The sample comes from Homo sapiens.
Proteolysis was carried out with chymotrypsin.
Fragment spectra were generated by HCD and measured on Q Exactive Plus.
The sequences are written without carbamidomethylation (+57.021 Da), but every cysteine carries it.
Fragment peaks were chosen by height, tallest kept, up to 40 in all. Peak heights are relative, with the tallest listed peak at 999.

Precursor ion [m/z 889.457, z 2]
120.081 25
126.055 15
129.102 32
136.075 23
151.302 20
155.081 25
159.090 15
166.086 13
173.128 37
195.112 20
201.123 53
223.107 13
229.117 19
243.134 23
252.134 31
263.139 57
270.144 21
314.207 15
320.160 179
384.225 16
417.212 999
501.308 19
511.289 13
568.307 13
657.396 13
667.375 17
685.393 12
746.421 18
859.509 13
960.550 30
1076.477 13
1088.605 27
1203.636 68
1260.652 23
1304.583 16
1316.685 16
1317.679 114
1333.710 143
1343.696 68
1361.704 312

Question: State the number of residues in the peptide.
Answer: Residues: 17.

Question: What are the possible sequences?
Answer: TVLFERLTGADGTPPGF
Match confidence: very strong
Competing matches: none

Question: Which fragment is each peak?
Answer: y1 at 166.086, y2 at 223.107, y3 at 320.160, y4 at 417.212, b2 at 201.123, b3 at 314.207, b6 at 746.421, b7 at 859.509, b8 at 960.550, b10 at 1088.605, b11 at 1203.636, b12 at 1260.652, b13 at 1361.704, b13-H2O at 1343.696, a2 at 173.128, a13 at 1333.710, internal-PG at 155.081, internal-PP at 195.112, internal-PPG at 252.134, Imm-F at 120.081

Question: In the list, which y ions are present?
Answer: y1, y2, y3 and y4.

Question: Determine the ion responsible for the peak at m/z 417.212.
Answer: m/z 417.212: y4, the last 4 residues (PPGF), charge 1+.

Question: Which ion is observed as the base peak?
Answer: Ion: y4. m/z: 417.212. Corresponds to the last 4 residues (PPGF), charge 1+.